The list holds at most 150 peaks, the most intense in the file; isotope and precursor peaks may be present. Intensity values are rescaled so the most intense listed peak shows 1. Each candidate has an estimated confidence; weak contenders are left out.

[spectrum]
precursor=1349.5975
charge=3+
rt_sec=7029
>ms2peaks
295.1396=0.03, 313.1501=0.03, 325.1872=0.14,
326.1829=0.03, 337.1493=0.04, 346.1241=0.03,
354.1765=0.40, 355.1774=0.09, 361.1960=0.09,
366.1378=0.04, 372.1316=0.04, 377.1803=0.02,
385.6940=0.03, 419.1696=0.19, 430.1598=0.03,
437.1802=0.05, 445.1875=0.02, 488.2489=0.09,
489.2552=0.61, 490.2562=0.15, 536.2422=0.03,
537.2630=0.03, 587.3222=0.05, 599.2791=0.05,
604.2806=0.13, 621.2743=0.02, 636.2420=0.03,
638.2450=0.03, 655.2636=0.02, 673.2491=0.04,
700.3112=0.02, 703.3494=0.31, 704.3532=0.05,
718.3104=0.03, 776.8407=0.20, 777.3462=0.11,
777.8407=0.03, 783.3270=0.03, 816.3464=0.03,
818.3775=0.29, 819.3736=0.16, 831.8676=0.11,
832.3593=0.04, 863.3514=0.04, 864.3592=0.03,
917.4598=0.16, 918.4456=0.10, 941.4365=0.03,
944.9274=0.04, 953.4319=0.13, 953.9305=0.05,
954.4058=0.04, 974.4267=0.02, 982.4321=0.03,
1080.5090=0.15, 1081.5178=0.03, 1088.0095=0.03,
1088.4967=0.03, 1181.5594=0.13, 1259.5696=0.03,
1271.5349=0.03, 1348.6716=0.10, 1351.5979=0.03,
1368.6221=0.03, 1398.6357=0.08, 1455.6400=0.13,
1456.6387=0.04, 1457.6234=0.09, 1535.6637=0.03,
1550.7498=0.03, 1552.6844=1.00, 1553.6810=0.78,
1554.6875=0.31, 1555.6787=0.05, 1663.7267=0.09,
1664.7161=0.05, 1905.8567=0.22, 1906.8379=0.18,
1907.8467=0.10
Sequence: YSWVSEEPLNYVGWQDGEPQQPGGC[Carbamidomethyl]TYVDVDGAWR picked at isotope +2, probability 0.85
Formula: C181H250N46O59S
Explained intensity: 83%
Bond coverage: 14 of 34
Protein match: C-type mannose receptor 2 (MRC2, Q9UBG0)
Protein positions: 1196-1230
Organism: Homo sapiens
Neutral mass: 4045.771 Da (M+2 peak)
Residues whose order the peaks leave open: Y1-W3, S5-Y11, V12-E18, P19-Q21, G23-C25, G32-A33, W34-R35
Assigned peaks: y14 at 1552.68, y14 isotope at 1553.68, y4 at 489.26, int(PQQ) at 354.18, y6 at 703.35, y14 2nd isotope at 1554.69, y7 at 818.38, y17 at 1905.86, y14²⁺ at 776.84, b3-H2O at 419.17, y7 isotope at 819.37, y8 at 917.46, y9 at 1080.51, y4 isotope at 490.26, int(PLN) at 325.19, y17²⁺ at 953.43, y13 at 1455.64, y5 at 604.28, y10 at 1181.56, y14²⁺ isotope at 777.35, y15-H2O²⁺ at 831.87, y15-NH3 at 1663.73, int(PLNY) at 488.25, int(PQQ) isotope at 355.18, y2 at 361.20, int(PLNYV) at 587.32, y17²⁺ isotope at 953.93, y6 isotope at 704.35, y15-NH3 isotope at 1664.72, b3 at 437.18, y14 3rd isotope at 1555.68, y17-NH3²⁺ at 944.93, y15-NH3²⁺ at 832.36, b7-H2O at 863.35, y13 isotope at 1456.64, int(PGGC[Carbamidomethyl]) at 372.13, b11 at 1368.62, y14-NH3 at 1535.66, int(PGGC[Carbamidomethyl]TY) at 636.24, y9 isotope at 1081.52, b11-NH3 at 1351.60, y14²⁺ 2nd isotope at 777.84, int(SEE) at 346.12, b7-H2O isotope at 864.36, b4 at 536.24, int(NYV) at 377.18

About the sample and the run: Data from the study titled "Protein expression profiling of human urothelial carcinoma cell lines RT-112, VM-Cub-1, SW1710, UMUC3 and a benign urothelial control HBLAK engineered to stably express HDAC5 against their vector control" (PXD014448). The sample was sourced from Homo sapiens. Sample details: strain: SW1710; material: cultured cells; genotype: HDAC5 overexpression (lentiviral); health: urothelial carcinoma; medium: DMEM GlutaMAX with 10% fetal calf serum. Protease for the digest: trypsin. Mass spectrometer: Q Exactive. Fragmentation method: HCD.